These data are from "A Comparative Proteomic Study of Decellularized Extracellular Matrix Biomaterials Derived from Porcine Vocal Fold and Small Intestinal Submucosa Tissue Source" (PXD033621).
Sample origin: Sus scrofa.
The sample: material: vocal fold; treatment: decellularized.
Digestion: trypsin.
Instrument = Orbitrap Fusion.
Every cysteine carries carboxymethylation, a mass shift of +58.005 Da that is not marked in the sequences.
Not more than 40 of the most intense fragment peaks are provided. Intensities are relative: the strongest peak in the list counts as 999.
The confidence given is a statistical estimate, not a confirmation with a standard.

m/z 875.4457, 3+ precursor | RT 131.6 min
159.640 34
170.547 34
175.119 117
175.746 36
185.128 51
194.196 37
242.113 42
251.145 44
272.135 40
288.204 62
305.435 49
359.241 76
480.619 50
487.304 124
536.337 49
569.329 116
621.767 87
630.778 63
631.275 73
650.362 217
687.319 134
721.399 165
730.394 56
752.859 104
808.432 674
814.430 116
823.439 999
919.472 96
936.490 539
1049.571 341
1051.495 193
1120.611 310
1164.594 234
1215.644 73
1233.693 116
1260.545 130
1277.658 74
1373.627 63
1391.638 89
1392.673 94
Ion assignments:
mz,ion
175.119,y1
185.128,internal LA
242.113,b3
288.204,y2
359.241,y3
487.304,y4
569.329,b6
650.362,y5
721.399,y6
808.432,y7
919.472,y8-NH3
936.490,y8
1049.571,y9
1120.611,y10
1233.693,y11
1260.545,b13-H2O
1373.627,b14-H2O
1391.638,b14
Peptide matches: {"GPSITIDTACSSSLLALQSAYQAIR": "99%"}
Molecular formula: C112H186N30O40S; Calculated monoisotopic mass: 2623.3163 Da; Mass error: -0.4 ppm; Share of listed intensity explained: 55%; Bond coverage: 13 of 24; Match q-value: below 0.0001; Neutral mass: 2623.315 Da; Order not fixed by the main ion series: G1-S3, I4-I6, D7-L14